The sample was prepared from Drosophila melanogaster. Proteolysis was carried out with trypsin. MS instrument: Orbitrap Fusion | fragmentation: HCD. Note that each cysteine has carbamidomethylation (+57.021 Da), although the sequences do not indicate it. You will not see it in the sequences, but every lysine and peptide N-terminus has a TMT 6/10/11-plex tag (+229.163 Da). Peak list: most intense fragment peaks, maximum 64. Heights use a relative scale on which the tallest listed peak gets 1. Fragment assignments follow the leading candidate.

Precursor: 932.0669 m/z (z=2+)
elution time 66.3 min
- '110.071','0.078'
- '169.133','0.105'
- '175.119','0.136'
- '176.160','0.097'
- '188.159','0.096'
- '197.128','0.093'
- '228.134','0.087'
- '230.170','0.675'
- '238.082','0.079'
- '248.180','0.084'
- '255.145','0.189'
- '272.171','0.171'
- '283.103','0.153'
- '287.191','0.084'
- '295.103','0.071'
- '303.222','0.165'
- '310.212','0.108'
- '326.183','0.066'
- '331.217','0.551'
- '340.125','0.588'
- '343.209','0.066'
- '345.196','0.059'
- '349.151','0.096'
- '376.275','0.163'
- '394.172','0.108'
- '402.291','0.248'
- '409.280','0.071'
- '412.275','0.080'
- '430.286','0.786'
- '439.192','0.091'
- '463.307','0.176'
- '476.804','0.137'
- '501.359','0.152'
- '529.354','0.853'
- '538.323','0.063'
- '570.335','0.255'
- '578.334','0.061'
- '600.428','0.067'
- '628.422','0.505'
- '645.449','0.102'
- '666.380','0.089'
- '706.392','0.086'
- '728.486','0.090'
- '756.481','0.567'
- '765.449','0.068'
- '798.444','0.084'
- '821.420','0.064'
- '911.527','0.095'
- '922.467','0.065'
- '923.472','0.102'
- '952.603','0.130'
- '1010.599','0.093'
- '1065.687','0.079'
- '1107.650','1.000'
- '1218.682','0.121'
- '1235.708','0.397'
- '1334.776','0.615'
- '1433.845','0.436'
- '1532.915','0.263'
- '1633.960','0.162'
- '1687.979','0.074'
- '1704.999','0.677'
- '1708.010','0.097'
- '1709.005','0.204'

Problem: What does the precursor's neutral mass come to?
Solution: Take the m/z, subtract 1.00728, multiply what remains by 2, and you get 1862.119 Da.

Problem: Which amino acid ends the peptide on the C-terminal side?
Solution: That is arginine (R).

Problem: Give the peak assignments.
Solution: 175.119: y1 +R; 272.171: y2 +P; 343.209: y3 +A; 570.335: y5 +QV; 798.444: y7 +VE; 911.527: y8 +I; 1010.599: y9 +V; 1107.650: y10 +P; 1235.708: y11 +Q; 1334.776: y12 +V; 1433.845: y13 +V; 1532.915: y14 +V; 331.217: b1 +T; 430.286: b2 +V; 529.354: b3 +V; 628.422: b4 +V; 756.481: b5 +Q; 952.603: b7 +PV; 1065.687: b8 +I; 255.145: y2-NH3; 326.183: y3-NH3; 1218.682: y11-NH3; 412.275: b2-H2O; 303.222: a1; 402.291: a2; 501.359: a3; 600.428: a4; 728.486: a5; 169.133: internal PV-CO; 197.128: internal PV; 228.134: internal VQ; 310.212: internal PVI; 409.280: internal PVIV; 538.323: internal PVIVE; 666.380: internal PVIVEQ; 230.170: tag ion

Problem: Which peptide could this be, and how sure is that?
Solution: {"TVVVQPVIVEQVAPR": 0.99}

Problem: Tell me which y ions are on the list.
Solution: y1, y2, y3, y5, y7, y8, y9, y10, y11, y12, y13 and y14.